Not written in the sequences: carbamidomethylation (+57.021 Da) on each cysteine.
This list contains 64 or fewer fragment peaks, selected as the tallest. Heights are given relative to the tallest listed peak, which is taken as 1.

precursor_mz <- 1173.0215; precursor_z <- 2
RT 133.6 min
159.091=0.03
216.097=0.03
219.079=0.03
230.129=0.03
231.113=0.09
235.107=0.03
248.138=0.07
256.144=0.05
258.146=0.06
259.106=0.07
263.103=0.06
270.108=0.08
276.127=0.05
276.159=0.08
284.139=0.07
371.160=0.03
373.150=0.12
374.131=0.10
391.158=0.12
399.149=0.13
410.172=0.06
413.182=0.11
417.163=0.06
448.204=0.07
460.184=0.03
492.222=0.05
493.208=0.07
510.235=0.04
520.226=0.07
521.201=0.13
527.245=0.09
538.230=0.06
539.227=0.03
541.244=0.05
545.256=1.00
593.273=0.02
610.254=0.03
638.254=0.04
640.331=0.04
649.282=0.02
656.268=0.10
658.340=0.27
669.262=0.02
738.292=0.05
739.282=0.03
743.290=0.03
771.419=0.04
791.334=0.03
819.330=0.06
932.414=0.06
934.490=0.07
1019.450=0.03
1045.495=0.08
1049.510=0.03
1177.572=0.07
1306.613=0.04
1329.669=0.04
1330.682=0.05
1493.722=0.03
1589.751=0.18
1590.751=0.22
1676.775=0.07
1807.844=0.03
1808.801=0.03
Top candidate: QFDFMSPWEGADYILPGDEK, 99%
PTMs: none
Elemental formula: C108H149N23O34S
Error: -3.1 ppm
Explained intensity: 80%
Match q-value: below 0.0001
Protein: NADH-quinone oxidoreductase subunit C (nuoC, Q5LPR5)
Protein positions: 178-197
Matched peaks: 276.159 (y2 +EK), 448.204 (y4 +GD), 545.256 (y5 +P), 658.340 (y6 +L), 771.419 (y7 +I), 934.490 (y8 +Y), 1049.510 (y9 +D), 1177.572 (y11 +GA), 1306.613 (y12 +E), 1589.751 (y14 +PW), 1676.775 (y15 +S), 1807.844 (y16 +M), 391.158 (b3 +QFD), 538.230 (b4 +F), 669.262 (b5 +M), 258.146 (y2-H2O), 527.245 (y5-H2O), 640.331 (y6-H2O), 259.106 (b2-NH3), 373.150 (b3-H2O), 374.131 (b3-NH3), 520.226 (b4-H2O), 521.201 (b4-NH3), 738.292 (b6-H2O), 739.282 (b6-NH3), 248.138 (a2), 510.235 (a4), 219.079 (int MS), 235.107 (int FD-CO), 256.144 (int PW-CO), 263.103 (int FD), 270.108 (int PGD), 284.139 (int PW), 399.149 (int PGDE), 410.172 (int FDF), 413.182 (int PWE), 541.244 (int PWEGA), 656.268 (int PWEGAD), 159.091 (imm. W), 1590.751 (y14 isotope)

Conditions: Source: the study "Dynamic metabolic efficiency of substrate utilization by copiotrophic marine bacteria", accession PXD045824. Organisms in this study: Alteromonas macleodii and Ruegeria pomeroyi DSS-3. Experimental condition: strain: DSS-3; material: cells; medium: acetate. Proteins were digested with trypsin. Source instrument: Orbitrap Fusion.